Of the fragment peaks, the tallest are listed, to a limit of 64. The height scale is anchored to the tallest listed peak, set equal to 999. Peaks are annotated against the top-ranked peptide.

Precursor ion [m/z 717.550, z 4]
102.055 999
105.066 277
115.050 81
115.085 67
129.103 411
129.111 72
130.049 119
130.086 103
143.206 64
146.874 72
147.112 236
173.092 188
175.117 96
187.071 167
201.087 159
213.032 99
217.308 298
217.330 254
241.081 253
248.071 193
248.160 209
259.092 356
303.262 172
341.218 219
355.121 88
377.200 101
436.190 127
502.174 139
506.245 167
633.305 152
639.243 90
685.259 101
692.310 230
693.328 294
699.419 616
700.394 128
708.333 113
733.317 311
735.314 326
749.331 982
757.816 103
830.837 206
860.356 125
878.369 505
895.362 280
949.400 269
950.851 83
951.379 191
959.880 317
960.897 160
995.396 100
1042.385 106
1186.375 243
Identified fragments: 102.055 -> a1, 115.050 -> internal GG, 129.103 -> y1-H2O, 130.086 -> y1-NH3, 147.112 -> y1, 173.092 -> a2, 187.071 -> internal EG, 201.087 -> b2, 241.081 -> internal EE-H2O, 248.160 -> y2, 259.092 -> internal EE, 377.200 -> y3, 506.245 -> y4, 692.310 -> y6, 749.331 -> y7, 757.816 -> b14-NH3(2+), 830.837 -> b15(2+), 860.356 -> y8-H2O, 878.369 -> y8, 895.362 -> b16(2+), 949.400 -> y9, 951.379 -> b17-NH3(2+), 959.880 -> b17(2+), 995.396 -> b18(2+)
Peptide call: EAKEEEGKEEEGGEEEEAEGGEEETK
Estimated probability: 90%
Bonds covered: 11 of 25; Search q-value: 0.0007; Protein's organism: Homo sapiens; Precursor neutral mass: 2866.171 Da

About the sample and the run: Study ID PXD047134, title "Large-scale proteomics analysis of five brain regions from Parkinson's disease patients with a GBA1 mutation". The sample under study is from Homo sapiens. Recorded for this sample: material: brain tissue; clinical group: control. For digestion, trypsin was used. Fragmentation: HCD; instrument: Q Exactive HF.